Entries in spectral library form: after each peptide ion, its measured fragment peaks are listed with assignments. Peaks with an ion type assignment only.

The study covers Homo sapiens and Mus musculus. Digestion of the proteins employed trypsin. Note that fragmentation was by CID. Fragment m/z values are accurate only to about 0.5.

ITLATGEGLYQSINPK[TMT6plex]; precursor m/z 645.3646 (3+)
237.19=79 <y2 2+>;
294.27=192 <y3 2+>;
376.33=167 <y1>;
399.44=99 <b4>;
458.48=86 <y6 2+>;
473.39=1000 <y2>;
474.37=218 <y2 M+1>;
482.28=57 <b5-H2O>;
500.46=73 <b5>;
539.98=263 <y7 2+>;
574.38=65 <b11 2+>;
587.40=979 <y3>;
588.35=294 <y3 M+1>;
609.10=256 <b12-H2O 2+>;
665.33=496 <b13-H2O 2+>;
674.34=92 <b13 2+>;
686.45=157 <b7>;
717.97=137 <y11 2+>;
768.32=124 <y12 2+>;
787.45=78 <y5>;
804.07=53 <y13 2+>;
838.50=85 <b9-H2O>;
860.45=80 <y14 2+>;
1019.51=78 <b10>;
1147.60=81 <b11>;
1148.76=47 <b11 M+1>
Confidence: confident

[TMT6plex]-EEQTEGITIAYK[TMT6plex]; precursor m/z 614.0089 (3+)
362.20=25 <y4 2+>;
376.26=353 <y1>;
377.28=47 <y1 M+1>;
412.69=23 <y5 2+>;
452.14=25 <b6 2+>;
508.78=87 <b7 2+>;
539.38=750 <y2>;
540.40=83 <y2 M+1>;
550.28=784 <b8-H2O 2+>;
559.33=198 <b8 2+>;
606.73=113 <b9-H2O 2+>;
610.41=29 <y3>;
642.33=23 <b10-H2O 2+>;
651.48=1000 <b10 2+>;
723.42=73 <y4>;
824.64=32 <y5>;
903.45=33 <b6>;
1016.40=80 <b7>;
1017.32=29 <b7 M+1>;
1099.53=143 <b8-H2O>
Confidence: confident

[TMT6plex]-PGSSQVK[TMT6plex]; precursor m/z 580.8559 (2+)
376.32=457 <y1>;
443.38=142 <a3>;
471.27=271 <b3>;
472.29=51 <b3 M+1>;
475.30=141 <y2>;
558.15=97 <b4>;
571.94=1000 <precursor-H2O 2+>;
586.39=34 <y3-NH3>;
603.21=117 <y3>;
658.40=42 <a5>;
686.44=379 <b5>;
690.35=304 <y4>;
757.38=108 <a6>;
777.33=130 <y5>;
785.51=386 <b6>;
786.60=37 <b6 M+1>;
834.49=232 <y6>
Confidence: confident